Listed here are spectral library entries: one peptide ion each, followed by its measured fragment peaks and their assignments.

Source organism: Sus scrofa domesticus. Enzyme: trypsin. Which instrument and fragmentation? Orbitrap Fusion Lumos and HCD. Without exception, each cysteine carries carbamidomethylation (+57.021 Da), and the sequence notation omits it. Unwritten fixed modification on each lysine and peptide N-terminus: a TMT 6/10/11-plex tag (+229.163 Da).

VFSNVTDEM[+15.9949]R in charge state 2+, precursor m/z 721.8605
110.071 101
115.086 18
120.081 29 imm F
136.076 57
151.881 19
151.892 26
151.902 46
151.911 33
155.081 22
158.092 93 y(1)-NH3
159.076 19
159.133 17
171.076 21
173.149 29
175.119 237 y(1)
175.156 22
176.159 66
176.165 18
181.591 30
186.123 23
186.153 36
188.159 101
188.166 21
195.076 18
199.071 18
199.108 20
213.087 17
217.082 25
226.118 44
227.103 18
229.166 25
230.170 999 whole tag
230.176 64
232.140 19
240.098 18
241.129 47
247.197 23
248.180 39
258.156 190 y(2)-CH4SO
273.212 31
287.191 21
297.155 20
301.162 18
301.243 171 a(1)
317.201 22
322.154 19 y(2)
329.238 182 b(1)
330.234 25
331.139 17 int FSN-H2O
331.218 30
343.254 19
345.197 40
346.124 24 int TDE
349.151 35 int FSN
352.162 28
358.229 30
359.213 32
369.188 30
370.172 19
376.276 176
386.260 21
387.198 232 y(3)-CH4SO
402.255 20
420.223 21
430.286 18
433.764 23
447.313 40
448.219 16 int FSNV
448.315 43 a(2)
473.328 39
476.307 94 b(2)
485.198 16
535.344 23 a(3)
545.329 22 b(3)-H2O
563.339 79 b(3)
603.273 21 y(5)-CH4SO
624.849 20
646.842 33
649.386 76 a(4)
659.370 26 b(4)-H2O
677.382 226 b(4)
689.862 195 precursor-CH4SO++
702.340 29 y(6)-CH4SO
748.455 63 a(5)
776.450 76 b(5)
799.359 16
816.384 26 y(7)-CH4SO
877.497 46 b(6)
903.415 45 y(8)-CH4SO
974.514 20 b(7)-H2O
975.498 17 b(7)-NH3
992.523 140 b(7)
1050.484 118 y(9)-CH4SO
1093.568 28 a(8)
1121.566 42 b(8)
1149.556 37
1202.581 21
1203.568 32
1220.591 157
1224.603 40
Estimated confidence: 99%

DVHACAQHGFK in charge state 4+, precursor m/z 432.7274
110.071 999 imm H
110.074 19
110.076 22
120.081 76 imm F
133.043 44 imm C(cam)
136.075 14
141.066 19
166.061 30
167.092 24 int HG-CO
173.149 18
175.119 28
175.156 14
176.082 16
176.159 24
177.102 45
181.108 19 int HA-CO
187.053 18
188.159 35
195.087 66 int HG
204.080 78 int AC-CO
209.103 42 int HA
209.139 23 int VH-CO
212.103 49
215.048 47
219.146 15
220.108 16
220.119 23
221.103 89
230.170 416 whole tag
230.176 21
232.075 141 int AC
237.134 53 int VH
248.114 19
248.180 60
249.099 59
260.114 23
269.171 20
273.212 165
277.168 298
290.664 21
291.166 549 b(3)++
303.112 47 int ACA
306.119 25
308.171 16 int VHA
312.687 22
320.137 24
324.145 19
326.684 187 b(4)++
330.637 16
331.254 26
335.197 70
344.194 30
345.197 940 b(1)
359.215 87 y(4)++
359.249 14 y(1)-NH3
360.133 58 int CAQ
361.195 270
368.513 19
369.133 14 int HAC
374.188 18
376.275 474 y(1)
386.260 15
392.702 228
396.713 86
398.186 21
405.726 14
406.197 15
406.699 294 b(5)++
414.240 14
414.732 17 y(5)-NH3++
416.270 361 a(2)
440.171 19 int HACA
441.244 14
442.218 83 b(6)++
443.262 25
444.265 649 b(2)
450.731 96
452.170 18
457.197 21
463.307 24
468.202 15 int VHAC
469.198 14
506.247 37 b(7)++
523.344 242 y(2)
540.234 24
553.329 67 a(3)
568.228 28
579.363 23
580.365 600 y(3)
581.324 242 b(3)
590.351 15
624.365 20 a(4)
652.361 163 b(4)
717.423 79 y(4)
721.382 27
784.396 22 a(5)
812.391 50 b(5)
828.456 16 y(5)-NH3
855.434 16 a(6)
883.427 36 b(6)
Estimated confidence: 90%